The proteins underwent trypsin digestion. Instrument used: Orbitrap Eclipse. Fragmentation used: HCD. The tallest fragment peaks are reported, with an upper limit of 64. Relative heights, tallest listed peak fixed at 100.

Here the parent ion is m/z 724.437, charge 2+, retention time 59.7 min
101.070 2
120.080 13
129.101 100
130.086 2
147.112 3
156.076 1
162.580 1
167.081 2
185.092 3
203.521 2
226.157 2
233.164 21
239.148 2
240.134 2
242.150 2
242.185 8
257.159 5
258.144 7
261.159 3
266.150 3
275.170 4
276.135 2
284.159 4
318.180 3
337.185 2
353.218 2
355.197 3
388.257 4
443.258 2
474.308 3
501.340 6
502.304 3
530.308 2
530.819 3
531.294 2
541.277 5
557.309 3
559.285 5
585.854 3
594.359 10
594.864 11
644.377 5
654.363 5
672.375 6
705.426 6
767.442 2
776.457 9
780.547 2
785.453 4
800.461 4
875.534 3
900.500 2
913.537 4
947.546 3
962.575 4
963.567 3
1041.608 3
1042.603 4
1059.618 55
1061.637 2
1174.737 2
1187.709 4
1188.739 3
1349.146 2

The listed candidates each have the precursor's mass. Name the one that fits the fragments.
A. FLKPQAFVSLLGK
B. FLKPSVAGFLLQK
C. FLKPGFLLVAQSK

FLKPSVAGFLLQK (B). The b and y ions that match come to 7 for A, 16 for B and 7 for C.

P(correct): 0.99
Ions assigned: [(129.101, "y1-18"), (1059.618, "y10"), (233.164, "a2"), (120.080, "imm. F"), (594.864, "y11^2 13C"), (594.359, "y11^2"), (776.457, "y7"), (242.185, "internal LK"), (258.144, "y2-17"), (501.340, "y4"), (705.426, "y6"), (559.285, "internal PSVAGF"), (257.159, "y2-18"), (275.170, "y2"), (962.575, "y9"), (800.461, "b8"), (1042.603, "b10-18"), (388.257, "y3"), (284.159, "internal PSV"), (1187.709, "y11"), (355.197, "internal PSVA"), (261.159, "b2"), (585.854, "y11-17^2"), (147.112, "y1"), (502.304, "internal FLLQ"), (266.150, "internal PSV-18"), (530.819, "b10^2"), (318.180, "internal GFL"), (185.092, "internal PS"), (1041.608, "y10-18"), (875.534, "y8"), (530.308, "y10^2"), (242.150, "internal LQ"), (167.081, "internal PS-18"), (353.218, "y6^2"), (101.070, "imm. Q"), (130.086, "y1-17"), (276.135, "internal AGF"), (226.157, "internal KP")]